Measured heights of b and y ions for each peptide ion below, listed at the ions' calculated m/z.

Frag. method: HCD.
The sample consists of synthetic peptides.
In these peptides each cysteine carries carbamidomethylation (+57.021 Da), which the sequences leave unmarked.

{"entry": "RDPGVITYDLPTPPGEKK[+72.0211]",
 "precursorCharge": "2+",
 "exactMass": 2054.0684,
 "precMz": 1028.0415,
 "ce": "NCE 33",
 "peaks": [[219.134, 6, "y1"], [272.135, 29, "b2"], [347.229, 17, "y2"], [426.210, 1, "b4"], [476.271, 1, "y3"], [509.254, 2, "b9++"], [525.278, 6, "b5"], [533.293, 2, "y4"], [565.796, 2, "b10++"], [630.346, 16, "y5"], [638.362, 7, "b6"], [727.398, 100, "y6"], [739.410, 3, "b7"], [828.446, 3, "y7"], [902.473, 3, "b8"], [925.499, 11, "y8"], [1017.500, 53, "b9"], [1038.583, 10, "y9"], [1130.584, 21, "b10"], [1153.610, 1, "y10"], [1227.637, 2, "b11"], [1316.673, 1, "y11"], [1328.684, 42, "b12"], [1417.721, 2, "y12"], [1530.805, 1, "y13"], [1579.812, 2, "b15"], [1708.854, 6, "b16"], [1783.948, 4, "y16"]]}

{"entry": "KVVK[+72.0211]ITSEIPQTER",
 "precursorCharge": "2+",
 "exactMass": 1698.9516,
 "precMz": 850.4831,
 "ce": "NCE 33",
 "peaks": [[175.119, 24, "y1"], [228.171, 6, "b2"], [327.239, 12, "b3"], [527.355, 16, "b4"], [533.268, 4, "y4"], [630.321, 48, "y5"], [640.439, 16, "b5"], [743.405, 19, "y6"], [872.447, 10, "y7"], [957.562, 8, "b8"], [959.479, 34, "y8"], [1060.527, 100, "y9"], [1070.646, 8, "b9"], [1173.611, 79, "y10"], [1373.727, 44, "y11"], [1472.796, 23, "y12"], [1571.864, 6, "y13"]]}

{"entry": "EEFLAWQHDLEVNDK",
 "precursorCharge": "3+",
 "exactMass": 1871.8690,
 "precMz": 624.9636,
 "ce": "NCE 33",
 "peaks": [[147.113, 38, "y1"], [259.092, 49, "b2"], [262.140, 31, "y2"], [376.183, 34, "y3"], [406.161, 8, "b3"], [475.251, 31, "y4"], [485.235, 39, "y8++"], [549.265, 10, "y9++"], [604.294, 19, "y5"], [642.304, 46, "y10++"], [677.823, 98, "y11++"], [717.378, 29, "y6"], [734.365, 27, "y12++"], [807.899, 17, "y13++"], [832.405, 51, "y7"], [969.464, 100, "y8"], [1097.522, 21, "y9"], [1283.601, 10, "y10"], [1354.639, 7, "y11"]]}

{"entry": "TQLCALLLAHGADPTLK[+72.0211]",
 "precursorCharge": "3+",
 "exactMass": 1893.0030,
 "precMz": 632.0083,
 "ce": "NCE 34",
 "peaks": [[110.071, 9, "y1++"], [230.114, 12, "b2"], [491.254, 5, "y9++"], [547.796, 16, "y10++"], [896.985, 4, "y16++"], [981.500, 100, "y9"], [1094.584, 37, "y10"], [1207.668, 5, "y11"]]}

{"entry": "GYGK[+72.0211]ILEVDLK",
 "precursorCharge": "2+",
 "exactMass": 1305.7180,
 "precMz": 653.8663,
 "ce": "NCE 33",
 "peaks": [[147.113, 48, "y1"], [221.092, 31, "b2"], [260.197, 45, "y2"], [278.114, 6, "b3"], [302.171, 5, "y5++"], [375.224, 26, "y3"], [415.255, 3, "y7++"], [474.292, 22, "y4"], [478.230, 20, "b4"], [515.313, 3, "y8++"], [591.314, 7, "b5"], [603.335, 32, "y5"], [716.419, 87, "y6"], [829.503, 100, "y7"], [1029.619, 8, "y8"], [1086.641, 40, "y9"]]}

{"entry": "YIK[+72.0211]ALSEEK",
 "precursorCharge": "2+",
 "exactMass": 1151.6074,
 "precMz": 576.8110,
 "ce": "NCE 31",
 "peaks": [[147.113, 29, "y1"], [276.155, 22, "y2"], [277.155, 24, "b2"], [405.198, 7, "y3"], [438.737, 13, "y7++"], [439.237, 7, "b7++"], [477.271, 28, "b3"], [492.230, 21, "y4"], [495.279, 14, "y8++"], [548.308, 1, "b4"], [605.314, 50, "y5"], [661.392, 1, "b5"], [676.351, 63, "y6"], [876.467, 100, "y7"], [877.467, 32, "b7"], [989.551, 10, "y8"], [1006.509, 1, "b8"]]}

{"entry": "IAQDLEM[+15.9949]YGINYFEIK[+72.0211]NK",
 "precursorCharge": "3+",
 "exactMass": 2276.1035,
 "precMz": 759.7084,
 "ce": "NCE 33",
 "peaks": [[147.113, 69, "y1"], [185.128, 32, "b2"], [261.156, 71, "y2"], [313.187, 17, "b3"], [428.214, 19, "b4"], [461.272, 100, "y3"], [541.298, 13, "b5"], [574.356, 78, "y4"], [670.341, 13, "b6"], [703.398, 80, "y5"], [817.376, 26, "b7"], [850.467, 100, "y6"], [1013.530, 28, "y7"], [1037.461, 22, "b9"], [1127.573, 38, "y8"], [1264.588, 13, "b11"]]}

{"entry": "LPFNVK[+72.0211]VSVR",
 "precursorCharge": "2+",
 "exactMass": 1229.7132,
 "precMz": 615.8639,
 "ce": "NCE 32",
 "peaks": [[175.119, 68, "y1"], [211.144, 45, "b2"], [274.187, 7, "y2"], [358.213, 9, "b3"], [361.219, 20, "y3"], [437.261, 1, "y7++"], [460.288, 55, "y4"], [472.255, 17, "b4"], [479.274, 7, "b8++"], [510.795, 4, "y8++"], [528.808, 1, "b9++"], [559.322, 100, "y9++"], [660.404, 42, "y5"], [759.472, 38, "y6"], [771.440, 5, "b6"], [870.508, 2, "b7"], [873.515, 56, "y7"], [1020.584, 51, "y8"], [1117.636, 13, "y9"]]}

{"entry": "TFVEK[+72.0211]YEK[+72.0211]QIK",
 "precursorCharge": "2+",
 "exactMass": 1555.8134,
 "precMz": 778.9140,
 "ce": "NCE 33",
 "peaks": [[147.113, 38, "y1"], [249.123, 100, "b2"], [260.197, 13, "y2"], [348.192, 17, "b3"], [388.255, 12, "y3"], [477.234, 7, "b4"], [540.800, 5, "y7++"], [588.372, 33, "y4"], [677.350, 5, "b5"], [717.414, 30, "y5"], [880.477, 58, "y6"], [1080.594, 40, "y7"], [1209.636, 52, "y8"], [1308.705, 36, "y9"]]}

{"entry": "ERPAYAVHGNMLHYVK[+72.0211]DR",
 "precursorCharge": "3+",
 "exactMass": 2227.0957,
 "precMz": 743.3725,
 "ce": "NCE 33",
 "peaks": [[175.119, 100, "y1"], [445.230, 21, "y6++"], [462.738, 25, "b8++"], [490.262, 20, "y3"], [491.249, 27, "b9++"], [548.270, 77, "b10++"], [589.330, 25, "y4"], [613.790, 45, "b11++"], [652.824, 21, "y10++"], [688.341, 17, "b6"], [721.354, 25, "y11++"], [752.394, 81, "y5"], [787.410, 33, "b7"], [889.453, 78, "y6"], [1002.537, 37, "y7"]]}

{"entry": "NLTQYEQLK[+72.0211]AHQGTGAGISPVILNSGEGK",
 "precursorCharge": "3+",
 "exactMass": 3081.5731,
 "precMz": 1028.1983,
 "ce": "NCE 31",
 "peaks": [[147.113, 44, "y1"], [204.134, 14, "y2"], [228.134, 100, "b2"], [329.182, 50, "b3"], [333.177, 8, "y3"], [390.198, 2, "y4"], [409.224, 8, "y8++"], [457.241, 19, "b4"], [477.230, 50, "y5"], [507.285, 24, "y10++"], [550.801, 2, "y11++"], [591.273, 65, "y6"], [620.304, 32, "b5"], [631.325, 7, "b10++"], [704.357, 35, "y7"], [749.346, 16, "b6"], [763.884, 10, "b12++"], [817.441, 18, "y8"], [842.918, 8, "b14++"], [871.429, 5, "b15++"], [877.405, 6, "b7"], [911.476, 17, "y19++"], [916.510, 4, "y9"], [946.995, 9, "y20++"], [990.489, 2, "b8"], [1013.563, 60, "y10"], [1035.516, 8, "b19++"], [1047.053, 36, "y21++"], [1100.595, 58, "y11"], [1103.595, 11, "y22++"], [1167.624, 22, "y23++"], [1190.605, 13, "b9"], [1232.146, 17, "y24++"], [1261.642, 15, "b10"], [1270.700, 31, "y13"], [1313.677, 7, "y25++"], [1341.737, 7, "y14"], [1377.707, 11, "y26++"], [1398.759, 17, "y15"], [1428.230, 22, "y27++"], [1484.772, 3, "y28++"], [1499.806, 20, "y16"], [1526.760, 15, "b12"], [1556.828, 10, "y17"], [1583.781, 1, "b13"]]}

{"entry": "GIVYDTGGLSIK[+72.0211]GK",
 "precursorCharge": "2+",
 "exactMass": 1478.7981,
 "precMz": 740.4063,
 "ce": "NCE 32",
 "peaks": [[147.113, 36, "y1"], [171.113, 100, "b2"], [204.134, 40, "y2"], [270.181, 74, "b3"], [404.250, 68, "y3"], [416.250, 3, "y8++"], [433.245, 4, "b4"], [517.334, 16, "y4"], [548.271, 13, "b5"], [604.366, 36, "y5"], [605.819, 4, "y11++"], [638.843, 19, "b12++"], [649.319, 14, "b6"], [655.354, 5, "y12++"], [717.451, 9, "y6"], [763.362, 3, "b8"], [774.472, 22, "y7"], [831.493, 56, "y8"], [876.446, 9, "b9"], [932.541, 33, "y9"], [1047.568, 42, "y10"], [1210.631, 61, "y11"], [1276.678, 1, "b12"], [1309.700, 13, "y12"]]}

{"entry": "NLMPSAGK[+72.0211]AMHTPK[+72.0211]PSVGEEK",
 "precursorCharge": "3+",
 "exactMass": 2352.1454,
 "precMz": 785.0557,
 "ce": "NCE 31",
 "peaks": [[147.113, 32, "y1"], [228.134, 100, "b2"], [276.155, 13, "y2"], [359.175, 54, "b3"], [373.190, 1, "y7++"], [456.228, 2, "b4"], [462.219, 24, "y4"], [521.774, 2, "y9++"], [561.288, 5, "y5"], [572.298, 6, "y10++"], [614.297, 1, "b6"], [648.320, 3, "y6"], [656.313, 2, "b12++"], [741.867, 8, "y13++"], [745.373, 47, "y7"], [841.925, 3, "y14++"], [853.424, 8, "b15++"], [870.435, 17, "y15++"], [871.434, 36, "b8"], [905.954, 1, "y16++"], [949.470, 5, "y17++"], [997.996, 61, "y18++"], [1039.506, 1, "b19++"], [1042.542, 20, "y9"], [1063.516, 18, "y19++"], [1073.512, 3, "b10"], [1143.589, 16, "y10"], [1280.648, 13, "y11"], [1311.618, 2, "b12"], [1411.689, 1, "y12"], [1482.726, 3, "y13"]]}

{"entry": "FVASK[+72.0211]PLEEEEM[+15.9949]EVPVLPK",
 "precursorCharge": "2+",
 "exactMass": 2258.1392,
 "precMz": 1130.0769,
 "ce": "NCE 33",
 "peaks": [[147.113, 28, "y1"], [244.166, 95, "y2"], [247.144, 78, "b2"], [318.181, 31, "b3"], [357.250, 32, "y3"], [553.371, 100, "y5"], [652.439, 11, "y6"], [1654.824, 16, "y14"]]}